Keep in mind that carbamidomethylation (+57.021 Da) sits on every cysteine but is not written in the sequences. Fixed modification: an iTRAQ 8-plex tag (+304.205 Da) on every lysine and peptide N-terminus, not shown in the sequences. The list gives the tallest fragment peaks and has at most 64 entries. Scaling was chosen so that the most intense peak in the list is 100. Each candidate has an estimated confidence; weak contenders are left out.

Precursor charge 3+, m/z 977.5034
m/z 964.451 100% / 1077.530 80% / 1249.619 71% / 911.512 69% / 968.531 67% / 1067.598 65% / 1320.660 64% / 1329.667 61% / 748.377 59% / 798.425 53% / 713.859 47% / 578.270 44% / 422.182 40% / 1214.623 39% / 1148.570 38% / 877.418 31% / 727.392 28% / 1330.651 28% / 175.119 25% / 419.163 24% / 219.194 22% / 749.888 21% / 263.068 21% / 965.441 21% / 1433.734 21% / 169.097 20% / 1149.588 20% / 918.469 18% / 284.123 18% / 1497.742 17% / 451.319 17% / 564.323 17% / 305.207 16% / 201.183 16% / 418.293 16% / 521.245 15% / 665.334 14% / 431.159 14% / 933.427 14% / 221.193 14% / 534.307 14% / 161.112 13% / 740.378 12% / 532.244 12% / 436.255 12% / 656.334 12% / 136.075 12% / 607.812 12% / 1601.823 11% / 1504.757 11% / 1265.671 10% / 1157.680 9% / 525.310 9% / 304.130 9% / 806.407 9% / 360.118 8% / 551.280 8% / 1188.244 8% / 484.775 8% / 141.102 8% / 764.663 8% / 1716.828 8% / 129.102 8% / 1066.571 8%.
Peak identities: 175.119 [y1], 422.182 [y3], 521.245 [y4], 578.270 [y5], 748.377 [y7], 877.418 [y8], 964.451 [y9], 1077.530 [y10], 1148.570 [y11], 1249.619 [y12], 1320.660 [y13], 1433.734 [y14], 1504.757 [y15], 1601.823 [y16], 1716.828 [y17], 564.323 [b3], 727.392 [b4], 798.425 [b5], 911.512 [b6], 968.531 [b7], 1067.598 [b8], 1214.623 [b9], 1329.667 [b10], 1497.742 [b12], 1265.671 [b10-CH4SO], 141.102 [internal-PA-CO], 169.097 [internal-PA], 263.068 [internal-M[Oxidation]D], 284.123 [internal-DPA], 304.130 [internal-GVM[Oxidation]], 360.118 [internal-M[Oxidation]DP], 431.159 [internal-M[Oxidation]DPA], 136.075 [Imm-Y]
Best candidate: TASYALGVM[Oxidation]DPALATAISEGLGVSCR, probability 0.99
PTMs: oxidation on M9; Chemical formula: C118[13C]7H208N33[15N]O42S2; Mass error: +1.8 ppm; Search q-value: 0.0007; From protein: Nucleolar protein 56 (PTTT1_LOCUS44610, A0A8J9TDF4); Residues: 96-121; Species: Phaeodactylum tricornutum; Measured neutral mass: 2929.488 Da

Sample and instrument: The material is from Phaeodactylum tricornutum. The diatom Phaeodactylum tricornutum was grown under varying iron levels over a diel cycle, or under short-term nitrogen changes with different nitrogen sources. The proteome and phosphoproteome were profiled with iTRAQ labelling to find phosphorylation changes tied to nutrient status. Sample conditions: material: cells. Protein cleavage by trypsin. Instrument | LTQ Orbitrap Velos.